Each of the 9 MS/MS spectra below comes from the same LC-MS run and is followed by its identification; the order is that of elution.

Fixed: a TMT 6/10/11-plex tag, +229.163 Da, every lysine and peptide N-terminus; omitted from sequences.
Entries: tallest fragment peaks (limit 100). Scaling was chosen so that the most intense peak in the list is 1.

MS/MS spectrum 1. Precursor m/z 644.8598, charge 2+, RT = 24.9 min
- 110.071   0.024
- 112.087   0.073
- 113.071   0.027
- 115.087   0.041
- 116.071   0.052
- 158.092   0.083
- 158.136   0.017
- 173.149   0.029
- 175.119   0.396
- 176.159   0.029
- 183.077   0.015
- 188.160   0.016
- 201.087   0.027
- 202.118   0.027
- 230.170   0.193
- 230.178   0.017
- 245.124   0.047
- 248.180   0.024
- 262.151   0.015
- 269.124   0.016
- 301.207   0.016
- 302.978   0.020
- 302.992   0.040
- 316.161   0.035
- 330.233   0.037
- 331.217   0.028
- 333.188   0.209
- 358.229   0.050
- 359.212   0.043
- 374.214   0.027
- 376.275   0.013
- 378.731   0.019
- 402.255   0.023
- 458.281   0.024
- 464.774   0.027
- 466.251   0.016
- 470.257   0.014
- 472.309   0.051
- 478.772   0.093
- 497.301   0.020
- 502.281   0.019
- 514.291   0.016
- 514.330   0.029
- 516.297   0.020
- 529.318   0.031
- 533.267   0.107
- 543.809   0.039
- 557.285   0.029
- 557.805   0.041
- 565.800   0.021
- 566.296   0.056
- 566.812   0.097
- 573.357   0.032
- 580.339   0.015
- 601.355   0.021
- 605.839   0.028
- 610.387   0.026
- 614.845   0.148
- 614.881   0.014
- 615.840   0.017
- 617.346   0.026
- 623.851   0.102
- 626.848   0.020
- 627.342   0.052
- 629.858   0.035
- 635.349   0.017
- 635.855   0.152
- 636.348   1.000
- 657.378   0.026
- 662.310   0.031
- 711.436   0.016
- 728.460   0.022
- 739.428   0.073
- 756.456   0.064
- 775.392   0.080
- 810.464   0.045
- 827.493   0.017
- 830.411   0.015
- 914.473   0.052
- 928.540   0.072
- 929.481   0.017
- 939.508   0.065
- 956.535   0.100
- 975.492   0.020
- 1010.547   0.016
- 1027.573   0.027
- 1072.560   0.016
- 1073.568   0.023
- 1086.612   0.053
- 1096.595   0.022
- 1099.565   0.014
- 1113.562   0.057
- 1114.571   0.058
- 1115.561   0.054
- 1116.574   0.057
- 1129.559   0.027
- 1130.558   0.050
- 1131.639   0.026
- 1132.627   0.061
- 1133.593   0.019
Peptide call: QRLEAEASR
Reliability: almost certain
Share of listed intensity explained: 62%
Cleavages seen: 8 of 8
Precursor neutral mass: 1287.705 Da
Residues the ladder does not order: none
Peak labels: 112.087 (R-NH3 immonium) | 158.092 (y1-NH3) | 175.119 (y1) | 183.077 (internal-EA-H2O) | 201.087 (internal-EA) | 230.170 (intact tag) | 245.124 (y2-NH3) | 262.151 (y2) | 316.161 (y3-NH3) | 330.233 (a1) | 333.188 (y3) | 358.229 (b1) | 378.731 (b4++) | 466.251 (y8++) | 470.257 (b6-NH3++) | 478.772 (b6++) | 497.301 (b2-NH3) | 514.291 (b7++) | 514.330 (b2) | 533.267 (y5) | 557.805 (b8++) | 610.387 (b3-NH3) | 635.855 (prec-H2O++) | 636.348 (prec-NH3++) | 662.310 (y6) | 728.460 (a4) | 739.428 (b4-NH3) | 756.456 (b4) | 775.392 (y7) | 810.464 (b5-NH3) | 827.493 (b5) | 914.473 (y8-NH3) | 928.540 (a6) | 939.508 (b6-NH3) | 956.535 (b6) | 1010.547 (b7-NH3) | 1027.573 (b7) | 1096.595 (b8-H2O)

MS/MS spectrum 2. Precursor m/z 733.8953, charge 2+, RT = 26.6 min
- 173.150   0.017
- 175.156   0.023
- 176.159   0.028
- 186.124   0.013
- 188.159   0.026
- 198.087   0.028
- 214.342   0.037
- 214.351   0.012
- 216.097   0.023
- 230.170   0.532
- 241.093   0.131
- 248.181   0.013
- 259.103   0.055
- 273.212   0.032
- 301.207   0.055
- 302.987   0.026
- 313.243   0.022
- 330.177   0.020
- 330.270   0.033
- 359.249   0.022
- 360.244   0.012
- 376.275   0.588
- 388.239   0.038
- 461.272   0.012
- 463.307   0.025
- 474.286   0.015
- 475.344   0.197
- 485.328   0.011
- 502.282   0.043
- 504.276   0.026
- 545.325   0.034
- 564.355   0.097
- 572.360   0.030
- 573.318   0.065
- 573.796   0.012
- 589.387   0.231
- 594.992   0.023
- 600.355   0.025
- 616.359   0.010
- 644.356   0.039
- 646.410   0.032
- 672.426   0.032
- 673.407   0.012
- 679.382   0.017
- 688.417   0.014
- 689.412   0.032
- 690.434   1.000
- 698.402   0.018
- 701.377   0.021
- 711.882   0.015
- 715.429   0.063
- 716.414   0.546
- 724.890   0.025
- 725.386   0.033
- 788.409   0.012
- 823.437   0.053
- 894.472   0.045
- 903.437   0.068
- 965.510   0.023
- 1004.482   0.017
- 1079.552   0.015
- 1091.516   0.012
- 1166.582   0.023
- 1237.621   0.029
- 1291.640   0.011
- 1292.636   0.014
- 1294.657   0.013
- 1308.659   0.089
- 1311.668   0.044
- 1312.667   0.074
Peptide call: ASNAAGSDTSK
Reliability: almost certain
Share of listed intensity explained: 40%
Cleavages seen: 10 of 10
Precursor neutral mass: 1465.776 Da
Residues the ladder does not order: none
Peak labels: 198.087 (internal-AGS-H2O) | 216.097 (internal-AGS) | 230.170 (intact tag) | 273.212 (a1) | 301.207 (b1) | 359.249 (y1-NH3) | 360.244 (a2) | 376.275 (y1) | 388.239 (b2) | 463.307 (y2) | 474.286 (a3) | 502.282 (b3) | 545.325 (a4) | 564.355 (y3) | 573.318 (b4) | 616.359 (a5) | 644.356 (b5) | 679.382 (y4) | 701.377 (b6) | 724.890 (prec-H2O++) | 725.386 (prec-NH3++) | 788.409 (b7) | 823.437 (y6) | 894.472 (y7) | 903.437 (b8) | 965.510 (y8) | 1004.482 (b9) | 1079.552 (y9) | 1091.516 (b10) | 1166.582 (y10)

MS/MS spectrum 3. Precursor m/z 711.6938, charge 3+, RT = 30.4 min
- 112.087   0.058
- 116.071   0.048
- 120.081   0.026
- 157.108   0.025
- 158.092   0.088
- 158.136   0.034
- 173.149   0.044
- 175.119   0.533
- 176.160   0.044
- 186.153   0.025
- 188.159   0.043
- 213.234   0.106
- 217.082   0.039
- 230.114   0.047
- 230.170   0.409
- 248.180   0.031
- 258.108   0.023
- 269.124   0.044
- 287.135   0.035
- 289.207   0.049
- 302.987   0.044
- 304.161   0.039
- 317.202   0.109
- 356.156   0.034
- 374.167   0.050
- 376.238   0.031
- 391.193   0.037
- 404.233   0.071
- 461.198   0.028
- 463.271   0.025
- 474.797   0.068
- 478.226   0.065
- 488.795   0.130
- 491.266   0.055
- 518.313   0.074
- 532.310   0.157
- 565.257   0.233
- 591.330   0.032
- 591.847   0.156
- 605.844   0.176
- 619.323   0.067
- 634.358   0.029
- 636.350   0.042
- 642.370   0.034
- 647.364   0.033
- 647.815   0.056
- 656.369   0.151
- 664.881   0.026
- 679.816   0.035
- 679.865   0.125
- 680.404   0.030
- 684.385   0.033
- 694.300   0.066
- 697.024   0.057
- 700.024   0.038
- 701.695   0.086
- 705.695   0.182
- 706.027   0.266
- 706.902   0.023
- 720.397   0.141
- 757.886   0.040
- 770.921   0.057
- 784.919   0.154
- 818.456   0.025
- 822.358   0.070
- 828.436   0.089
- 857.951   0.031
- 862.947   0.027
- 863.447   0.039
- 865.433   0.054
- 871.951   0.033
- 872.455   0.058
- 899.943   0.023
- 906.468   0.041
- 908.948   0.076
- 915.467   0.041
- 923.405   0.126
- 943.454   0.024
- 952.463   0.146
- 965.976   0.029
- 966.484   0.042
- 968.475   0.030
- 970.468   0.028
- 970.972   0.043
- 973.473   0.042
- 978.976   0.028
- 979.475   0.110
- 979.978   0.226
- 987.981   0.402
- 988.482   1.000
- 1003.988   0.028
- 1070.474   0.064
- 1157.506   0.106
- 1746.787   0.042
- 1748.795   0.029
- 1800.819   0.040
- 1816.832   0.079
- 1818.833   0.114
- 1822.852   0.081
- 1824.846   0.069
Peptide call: SSSQKSFTQESSSER
Reliability: almost certain
Share of listed intensity explained: 52%
Cleavages seen: 14 of 14
Precursor neutral mass: 2132.060 Da
Residues the ladder does not order: none
Peak labels: 112.087 (R-NH3 immonium) | 120.081 (F immonium) | 157.108 (y1-H2O) | 158.092 (y1-NH3) | 175.119 (y1) | 217.082 (internal-ES) | 230.114 (internal-TQ) | 230.170 (intact tag) | 258.108 (internal-QE) | 287.135 (y2-NH3) | 289.207 (a1) | 304.161 (y2) | 317.202 (b1) | 374.167 (y3-NH3) | 376.238 (a2) | 391.193 (y3) | 404.233 (b2) | 461.198 (y4-NH3) | 463.271 (a3) | 478.226 (y4) | 488.795 (b5++) | 491.266 (b3) | 532.310 (b6++) | 565.257 (y5) | 591.330 (a4) | 605.844 (b7++) | 619.323 (b4) | 647.364 (b8-H2O++) | 656.369 (b8++) | 694.300 (y6) | 705.695 (prec-H2O+++) | 706.027 (prec-NH3+++) | 720.397 (b9++) | 757.886 (y11++) | 784.919 (b10++) | 822.358 (y7) | 828.436 (b11++) | 862.947 (b12-H2O++) | 863.447 (b12-H2O++ iso1) | 865.433 (y13++) | 871.951 (b12++) | 872.455 (b12++ iso1) | 899.943 (y14-H2O++) | 906.468 (b13-H2O++) | 908.948 (y14++) | 915.467 (b13++) | 923.405 (y8) | 1070.474 (y9) | 1157.506 (y10)

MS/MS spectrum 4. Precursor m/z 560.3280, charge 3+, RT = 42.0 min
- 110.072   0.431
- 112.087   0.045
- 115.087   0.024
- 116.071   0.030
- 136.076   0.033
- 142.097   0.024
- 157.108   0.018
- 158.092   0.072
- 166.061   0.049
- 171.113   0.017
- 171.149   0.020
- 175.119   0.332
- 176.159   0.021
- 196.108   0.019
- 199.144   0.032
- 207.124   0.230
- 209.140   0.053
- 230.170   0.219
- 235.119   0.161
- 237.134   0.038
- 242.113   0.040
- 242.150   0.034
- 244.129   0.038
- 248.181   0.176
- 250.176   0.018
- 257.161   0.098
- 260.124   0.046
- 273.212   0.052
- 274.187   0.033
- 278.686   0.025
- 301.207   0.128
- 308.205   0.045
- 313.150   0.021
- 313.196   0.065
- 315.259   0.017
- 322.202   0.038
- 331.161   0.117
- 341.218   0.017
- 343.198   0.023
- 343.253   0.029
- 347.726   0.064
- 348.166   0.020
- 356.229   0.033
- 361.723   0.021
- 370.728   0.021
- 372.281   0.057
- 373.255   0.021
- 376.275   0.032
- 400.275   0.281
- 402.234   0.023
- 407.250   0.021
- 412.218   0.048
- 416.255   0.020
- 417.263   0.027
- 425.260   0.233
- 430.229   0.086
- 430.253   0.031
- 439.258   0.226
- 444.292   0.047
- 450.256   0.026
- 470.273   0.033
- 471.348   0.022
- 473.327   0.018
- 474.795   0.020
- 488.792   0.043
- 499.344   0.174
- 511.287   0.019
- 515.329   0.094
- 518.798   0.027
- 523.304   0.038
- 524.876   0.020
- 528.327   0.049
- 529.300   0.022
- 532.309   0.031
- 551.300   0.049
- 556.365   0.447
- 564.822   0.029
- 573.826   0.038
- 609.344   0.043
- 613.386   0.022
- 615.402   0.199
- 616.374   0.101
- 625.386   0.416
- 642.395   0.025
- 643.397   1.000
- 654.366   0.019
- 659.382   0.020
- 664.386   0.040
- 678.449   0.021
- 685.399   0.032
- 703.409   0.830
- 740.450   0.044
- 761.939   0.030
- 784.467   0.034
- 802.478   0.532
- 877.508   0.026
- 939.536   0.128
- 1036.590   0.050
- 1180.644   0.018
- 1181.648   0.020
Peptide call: AVVGSPHVSTAAVVR
Reliability: almost certain
Share of listed intensity explained: 82%
Cleavages seen: 14 of 14
Precursor neutral mass: 1677.962 Da
Residues the ladder does not order: none
Peak labels: 110.072 (H immonium) | 112.087 (R-NH3 immonium) | 157.108 (y1-H2O) | 158.092 (y1-NH3) | 171.113 (internal-AV) | 171.149 (internal-VV-CO) | 175.119 (y1) | 199.144 (internal-VV) | 207.124 (internal-PH-CO) | 209.140 (internal-HV-CO) | 230.170 (intact tag) | 235.119 (internal-PH) | 237.134 (internal-HV) | 242.113 (internal-GSP) | 242.150 (internal-AAV) | 244.129 (internal-VGS) | 257.161 (y2-NH3) | 260.124 (internal-STA) | 273.212 (a1) | 274.187 (y2) | 301.207 (b1) | 331.161 (internal-STAA) | 341.218 (internal-AAVV) | 343.198 (internal-VVGS) | 356.229 (y3-NH3) | 372.281 (a2) | 373.255 (y3) | 400.275 (b2) | 430.253 (b7-H2O++) | 439.258 (b7++) | 444.292 (y4) | 470.273 (y9++) | 471.348 (a3) | 488.792 (b8++) | 499.344 (b3) | 515.329 (y5) | 518.798 (y10++) | 523.304 (b9-H2O++) | 532.309 (b9++) | 556.365 (b4) | 573.826 (b10-H2O++) | 609.344 (b11-H2O++) | 615.402 (a5) | 616.374 (y6) | 625.386 (b5-H2O) | 643.397 (b5) | 685.399 (y7-H2O) | 703.409 (y7) | 740.450 (b6) | 784.467 (y8-H2O) | 802.478 (y8) | 877.508 (b7) | 939.536 (y9) | 1036.590 (y10) | 1180.644 (y12) | 1181.648 (y12 iso1)

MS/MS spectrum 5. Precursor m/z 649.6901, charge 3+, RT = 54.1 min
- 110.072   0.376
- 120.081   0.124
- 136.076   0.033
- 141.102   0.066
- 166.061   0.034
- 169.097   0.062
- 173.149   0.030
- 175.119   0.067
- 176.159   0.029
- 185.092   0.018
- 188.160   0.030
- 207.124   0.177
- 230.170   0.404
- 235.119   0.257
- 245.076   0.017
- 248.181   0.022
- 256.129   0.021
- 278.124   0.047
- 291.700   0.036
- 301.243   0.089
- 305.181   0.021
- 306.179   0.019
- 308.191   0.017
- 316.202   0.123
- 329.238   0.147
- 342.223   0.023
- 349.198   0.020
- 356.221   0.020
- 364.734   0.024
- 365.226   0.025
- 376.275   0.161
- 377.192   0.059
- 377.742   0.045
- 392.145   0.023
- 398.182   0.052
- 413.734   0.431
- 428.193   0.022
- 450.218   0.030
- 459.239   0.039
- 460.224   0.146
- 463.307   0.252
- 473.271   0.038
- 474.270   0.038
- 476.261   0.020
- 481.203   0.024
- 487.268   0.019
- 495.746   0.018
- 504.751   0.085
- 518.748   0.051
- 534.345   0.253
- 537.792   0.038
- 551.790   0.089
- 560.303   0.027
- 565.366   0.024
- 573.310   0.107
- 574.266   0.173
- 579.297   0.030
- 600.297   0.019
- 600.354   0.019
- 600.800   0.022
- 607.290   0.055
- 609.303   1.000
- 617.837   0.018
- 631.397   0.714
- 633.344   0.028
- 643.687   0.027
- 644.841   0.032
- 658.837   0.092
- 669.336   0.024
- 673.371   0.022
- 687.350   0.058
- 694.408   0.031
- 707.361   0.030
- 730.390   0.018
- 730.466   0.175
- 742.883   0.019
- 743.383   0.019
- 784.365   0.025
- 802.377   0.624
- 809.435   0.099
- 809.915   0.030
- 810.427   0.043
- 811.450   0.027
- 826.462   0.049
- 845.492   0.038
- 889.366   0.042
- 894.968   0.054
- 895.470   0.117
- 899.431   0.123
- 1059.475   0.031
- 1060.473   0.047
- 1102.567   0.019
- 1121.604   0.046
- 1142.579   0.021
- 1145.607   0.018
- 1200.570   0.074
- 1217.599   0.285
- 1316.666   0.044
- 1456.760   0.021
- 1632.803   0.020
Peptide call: VPREDFEDVPASK
Reliability: almost certain
Share of listed intensity explained: 58%
Cleavages seen: 11 of 12
Precursor neutral mass: 1946.048 Da
Residues the ladder does not order: P2-R3
Peak labels: 120.081 (F immonium) | 141.102 (internal-PA-CO) | 169.097 (internal-PA) | 230.170 (intact tag) | 245.076 (internal-ED) | 256.129 (internal-PAS) | 291.700 (b3++) | 301.243 (a1) | 316.202 (y4++) | 329.238 (b1) | 356.221 (b4++) | 376.275 (y1) | 392.145 (internal-EDF) | 413.734 (b5++) | 463.307 (y2) | 487.268 (b6++) | 534.345 (y3) | 551.790 (b7++) | 565.366 (b3-NH3) | 600.297 (b8-H2O++) | 600.800 (b8-H2O++ iso1) | 609.303 (b8++) | 631.397 (y4) | 643.687 (prec-H2O+++) | 658.837 (b9++) | 694.408 (b4-NH3) | 707.361 (b10++) | 730.466 (y5) | 742.883 (b11++) | 743.383 (b11++ iso1) | 809.435 (b5-NH3) | 809.915 (y12++) | 826.462 (b5) | 845.492 (y6) | 1102.567 (b7) | 1121.604 (y8) | 1200.570 (b8-NH3) | 1217.599 (b8) | 1316.666 (b9)

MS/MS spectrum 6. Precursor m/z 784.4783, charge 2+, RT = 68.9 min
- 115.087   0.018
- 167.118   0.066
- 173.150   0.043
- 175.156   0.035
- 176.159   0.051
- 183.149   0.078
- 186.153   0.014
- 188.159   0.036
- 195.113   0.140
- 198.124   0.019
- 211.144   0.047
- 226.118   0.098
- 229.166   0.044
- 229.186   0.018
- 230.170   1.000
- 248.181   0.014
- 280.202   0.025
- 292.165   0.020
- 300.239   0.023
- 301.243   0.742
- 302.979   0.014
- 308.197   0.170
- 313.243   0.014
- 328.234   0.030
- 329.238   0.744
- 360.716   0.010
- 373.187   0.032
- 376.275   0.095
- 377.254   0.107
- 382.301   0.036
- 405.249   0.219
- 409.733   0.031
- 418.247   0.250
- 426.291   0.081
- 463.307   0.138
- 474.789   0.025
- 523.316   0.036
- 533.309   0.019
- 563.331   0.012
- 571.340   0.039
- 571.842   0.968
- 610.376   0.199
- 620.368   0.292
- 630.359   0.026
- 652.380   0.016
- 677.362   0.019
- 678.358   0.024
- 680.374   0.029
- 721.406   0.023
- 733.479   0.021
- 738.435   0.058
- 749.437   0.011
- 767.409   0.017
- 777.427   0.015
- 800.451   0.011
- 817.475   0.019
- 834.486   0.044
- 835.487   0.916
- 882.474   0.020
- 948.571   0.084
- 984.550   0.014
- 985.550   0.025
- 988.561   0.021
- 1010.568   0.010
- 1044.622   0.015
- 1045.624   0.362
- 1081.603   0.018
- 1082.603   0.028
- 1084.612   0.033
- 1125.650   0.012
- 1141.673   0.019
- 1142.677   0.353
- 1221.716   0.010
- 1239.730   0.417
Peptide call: VPPPLPQFSK
Reliability: almost certain
Share of listed intensity explained: 89%
Cleavages seen: 9 of 9
Precursor neutral mass: 1566.942 Da
Residues the ladder does not order: none
Peak labels: 167.118 (internal-PP-CO) | 183.149 (internal-PL-CO) | 195.113 (internal-PP) | 198.124 (internal-PQ-CO) | 211.144 (internal-PL) | 226.118 (internal-PQ) | 230.170 (intact tag) | 292.165 (internal-PPP) | 301.243 (a1) | 308.197 (internal-PPL) | 329.238 (b1) | 373.187 (internal-PQF) | 376.275 (y1) | 405.249 (internal-PPPL) | 409.733 (y5-NH3++) | 418.247 (y5++) | 426.291 (b2) | 463.307 (y2) | 474.789 (y6++) | 523.316 (y7++) | 533.309 (internal-PPLPQ) | 563.331 (y8-NH3++) | 571.842 (y8++) | 610.376 (y3) | 620.368 (y9++) | 630.359 (internal-PPPLPQ) | 680.374 (internal-PPLPQF) | 721.406 (y4-NH3) | 733.479 (b5) | 738.435 (y4) | 817.475 (y5-H2O) | 835.487 (y5) | 948.571 (y6) | 1045.624 (y7) | 1125.650 (y8-NH3) | 1142.677 (y8) | 1221.716 (y9-H2O) | 1239.730 (y9)

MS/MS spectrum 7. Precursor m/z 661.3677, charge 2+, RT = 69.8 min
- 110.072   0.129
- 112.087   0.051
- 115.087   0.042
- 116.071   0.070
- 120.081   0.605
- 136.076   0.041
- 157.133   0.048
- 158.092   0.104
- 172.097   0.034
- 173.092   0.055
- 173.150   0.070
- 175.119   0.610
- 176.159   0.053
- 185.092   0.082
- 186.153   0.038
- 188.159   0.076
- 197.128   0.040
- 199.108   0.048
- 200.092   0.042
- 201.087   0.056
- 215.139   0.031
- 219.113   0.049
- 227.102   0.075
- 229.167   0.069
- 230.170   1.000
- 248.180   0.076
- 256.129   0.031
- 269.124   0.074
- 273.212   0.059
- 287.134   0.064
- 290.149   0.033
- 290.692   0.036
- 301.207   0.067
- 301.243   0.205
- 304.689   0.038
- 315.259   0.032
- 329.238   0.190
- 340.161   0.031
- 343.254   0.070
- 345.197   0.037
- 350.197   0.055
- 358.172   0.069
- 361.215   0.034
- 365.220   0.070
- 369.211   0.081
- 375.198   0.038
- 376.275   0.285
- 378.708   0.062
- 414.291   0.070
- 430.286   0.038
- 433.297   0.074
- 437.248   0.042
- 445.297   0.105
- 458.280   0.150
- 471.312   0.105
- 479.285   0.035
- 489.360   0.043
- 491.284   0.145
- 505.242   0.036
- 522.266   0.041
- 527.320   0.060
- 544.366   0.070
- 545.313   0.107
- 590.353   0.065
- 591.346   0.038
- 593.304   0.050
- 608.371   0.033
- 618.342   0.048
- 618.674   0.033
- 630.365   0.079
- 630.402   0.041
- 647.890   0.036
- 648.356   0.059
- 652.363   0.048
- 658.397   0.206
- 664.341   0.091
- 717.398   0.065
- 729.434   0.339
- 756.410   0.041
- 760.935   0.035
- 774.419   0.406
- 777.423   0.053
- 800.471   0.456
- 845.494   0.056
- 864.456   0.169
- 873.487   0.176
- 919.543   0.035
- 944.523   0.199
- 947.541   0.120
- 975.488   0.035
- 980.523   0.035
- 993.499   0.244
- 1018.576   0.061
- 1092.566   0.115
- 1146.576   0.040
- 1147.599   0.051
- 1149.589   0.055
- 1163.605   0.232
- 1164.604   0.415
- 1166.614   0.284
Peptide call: VESLAAFAER
Reliability: almost certain
Share of listed intensity explained: 48%
Cleavages seen: 9 of 9
Precursor neutral mass: 1320.721 Da
Residues the ladder does not order: none
Peak labels: 112.087 (R-NH3 immonium) | 120.081 (F immonium) | 158.092 (y1-NH3) | 175.119 (y1) | 230.170 (intact tag) | 287.134 (y2-NH3) | 290.149 (internal-AAF) | 301.243 (a1) | 329.238 (b1) | 358.172 (y3-NH3) | 375.198 (y3) | 430.286 (a2) | 458.280 (b2) | 505.242 (y4-NH3) | 522.266 (y4) | 545.313 (b3) | 593.304 (y5) | 630.402 (a4) | 652.363 (prec-H2O++) | 658.397 (b4) | 664.341 (y6) | 729.434 (b5) | 777.423 (y7) | 800.471 (b6) | 864.456 (y8) | 919.543 (a7) | 947.541 (b7) | 975.488 (y9-H2O) | 993.499 (y9) | 1018.576 (b8)

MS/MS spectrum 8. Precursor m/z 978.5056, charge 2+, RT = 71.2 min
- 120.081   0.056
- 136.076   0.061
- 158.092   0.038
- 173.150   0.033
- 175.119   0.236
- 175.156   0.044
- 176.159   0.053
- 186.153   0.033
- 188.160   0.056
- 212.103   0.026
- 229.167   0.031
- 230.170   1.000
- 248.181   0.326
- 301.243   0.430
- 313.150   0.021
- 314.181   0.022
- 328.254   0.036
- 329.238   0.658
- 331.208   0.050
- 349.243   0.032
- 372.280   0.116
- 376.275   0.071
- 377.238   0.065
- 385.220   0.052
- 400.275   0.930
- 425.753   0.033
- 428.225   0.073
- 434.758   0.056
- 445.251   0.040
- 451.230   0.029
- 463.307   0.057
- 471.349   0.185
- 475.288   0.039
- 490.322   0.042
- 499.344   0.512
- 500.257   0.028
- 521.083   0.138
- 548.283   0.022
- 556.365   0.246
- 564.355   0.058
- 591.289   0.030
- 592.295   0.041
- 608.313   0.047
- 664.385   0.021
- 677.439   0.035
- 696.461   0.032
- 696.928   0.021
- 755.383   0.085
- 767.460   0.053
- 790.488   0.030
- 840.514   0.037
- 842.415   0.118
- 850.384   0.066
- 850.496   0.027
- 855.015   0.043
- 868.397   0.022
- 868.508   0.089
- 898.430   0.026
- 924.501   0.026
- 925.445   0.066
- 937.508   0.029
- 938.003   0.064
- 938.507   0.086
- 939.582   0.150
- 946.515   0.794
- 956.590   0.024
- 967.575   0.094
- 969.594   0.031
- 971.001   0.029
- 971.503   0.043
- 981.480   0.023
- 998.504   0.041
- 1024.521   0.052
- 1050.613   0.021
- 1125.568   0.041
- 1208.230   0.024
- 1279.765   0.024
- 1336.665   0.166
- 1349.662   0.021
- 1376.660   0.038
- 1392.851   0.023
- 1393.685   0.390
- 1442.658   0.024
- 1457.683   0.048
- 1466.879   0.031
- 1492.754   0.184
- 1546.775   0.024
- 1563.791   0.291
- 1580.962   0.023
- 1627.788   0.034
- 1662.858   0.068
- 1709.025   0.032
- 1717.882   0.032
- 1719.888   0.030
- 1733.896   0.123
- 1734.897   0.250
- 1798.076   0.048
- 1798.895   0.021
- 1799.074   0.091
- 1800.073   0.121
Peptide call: VAVGPNTVM(ox)SFYNGVR
Reliability: almost certain
Share of listed intensity explained: 70%
Cleavages seen: 13 of 15
Precursor neutral mass: 1954.997 Da
Residues the ladder does not order: P5-N6, G14-V15
Peak labels: 120.081 (F immonium) | 136.076 (Y immonium) | 158.092 (y1-NH3) | 175.119 (y1) | 212.103 (internal-PN) | 230.170 (intact tag) | 301.243 (a1) | 313.150 (internal-PNT) | 314.181 (y3-NH3) | 329.238 (b1) | 331.208 (y3) | 372.280 (a2) | 400.275 (b2) | 428.225 (y4-NH3) | 445.251 (y4) | 471.349 (a3) | 499.344 (b3) | 556.365 (b4) | 591.289 (y5-NH3) | 608.313 (y5) | 755.383 (y6) | 767.460 (b6) | 840.514 (a7) | 842.415 (y7) | 850.496 (b7-H2O) | 868.508 (b7) | 939.582 (a8) | 946.515 (prec-CH4SO++) | 967.575 (b8) | 1024.521 (y9-CH4SO) | 1050.613 (b9-CH4SO) | 1125.568 (y10-CH4SO) | 1336.665 (y12-CH4SO) | 1393.685 (y13-CH4SO) | 1457.683 (y13) | 1492.754 (y14-CH4SO) | 1563.791 (y15-CH4SO) | 1627.788 (y15)

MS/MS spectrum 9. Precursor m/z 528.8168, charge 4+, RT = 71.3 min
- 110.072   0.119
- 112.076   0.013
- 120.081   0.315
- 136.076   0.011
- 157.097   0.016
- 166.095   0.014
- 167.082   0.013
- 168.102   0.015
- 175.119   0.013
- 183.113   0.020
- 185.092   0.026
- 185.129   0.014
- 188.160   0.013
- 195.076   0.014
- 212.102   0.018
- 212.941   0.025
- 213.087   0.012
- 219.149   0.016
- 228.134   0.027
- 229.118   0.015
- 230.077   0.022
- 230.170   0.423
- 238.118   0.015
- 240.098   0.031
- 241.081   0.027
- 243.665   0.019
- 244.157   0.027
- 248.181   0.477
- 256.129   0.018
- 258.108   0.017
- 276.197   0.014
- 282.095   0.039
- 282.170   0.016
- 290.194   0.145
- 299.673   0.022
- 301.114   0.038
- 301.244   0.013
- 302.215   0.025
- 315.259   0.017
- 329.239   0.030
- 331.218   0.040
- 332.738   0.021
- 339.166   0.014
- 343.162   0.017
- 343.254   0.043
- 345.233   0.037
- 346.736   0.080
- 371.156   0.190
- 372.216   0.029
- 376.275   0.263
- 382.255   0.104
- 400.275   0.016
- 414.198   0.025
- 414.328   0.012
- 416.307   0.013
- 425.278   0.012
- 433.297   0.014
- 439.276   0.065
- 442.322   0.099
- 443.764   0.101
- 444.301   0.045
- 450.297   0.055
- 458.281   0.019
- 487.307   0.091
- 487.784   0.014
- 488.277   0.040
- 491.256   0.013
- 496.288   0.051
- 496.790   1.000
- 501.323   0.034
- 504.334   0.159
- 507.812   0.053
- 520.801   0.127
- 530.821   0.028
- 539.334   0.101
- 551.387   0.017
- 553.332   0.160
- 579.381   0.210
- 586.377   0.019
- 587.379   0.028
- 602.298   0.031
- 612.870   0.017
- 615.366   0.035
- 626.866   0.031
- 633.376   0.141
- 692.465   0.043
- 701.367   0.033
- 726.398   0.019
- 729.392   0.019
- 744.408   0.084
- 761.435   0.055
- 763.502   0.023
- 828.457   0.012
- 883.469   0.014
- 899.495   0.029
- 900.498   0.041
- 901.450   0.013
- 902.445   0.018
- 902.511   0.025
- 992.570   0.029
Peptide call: IVHIANDLFVQEQK
Reliability: highly likely
Share of listed intensity explained: 64%
Cleavages seen: 13 of 13
Precursor neutral mass: 2111.238 Da
Residues the ladder does not order: none
Peak labels: 110.072 (H immonium) | 120.081 (F immonium) | 185.129 (internal-IA) | 228.134 (internal-VQ) | 229.118 (internal-DL) | 230.077 (internal-ND) | 230.170 (intact tag) | 240.098 (internal-QE-H2O) | 244.157 (y2-NH3++) | 258.108 (internal-QE) | 290.194 (b3++) | 301.114 (internal-AND) | 315.259 (a1) | 343.162 (internal-NDL) | 343.254 (b1) | 346.736 (b4++) | 372.216 (y4-H2O++) | 376.275 (y1) | 382.255 (b5++) | 414.198 (internal-IAND) | 414.328 (a2) | 439.276 (b6++) | 442.322 (b2) | 487.307 (y2-NH3) | 487.784 (b7-H2O++) | 488.277 (b7-NH3++) | 496.790 (b7++) | 504.334 (y2) | 551.387 (a3) | 553.332 (b8++) | 579.381 (b3) | 615.366 (y3-H2O) | 626.866 (b9++) | 633.376 (y3) | 692.465 (b4) | 744.408 (y4-NH3) | 761.435 (y4) | 763.502 (b5) | 992.570 (b7)

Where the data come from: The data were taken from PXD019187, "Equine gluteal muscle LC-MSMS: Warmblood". Species of origin: Equus caballus. Sample conditions: strain: Warmblood; material: gluteus medius muscle; mixed groups: myofibrillar myopathy and control horses in one TMT10 set; extract: RIPA buffer protein extract, tryptic peptides. Enzyme used for proteolysis: trypsin. Recorded on Q Exactive HF.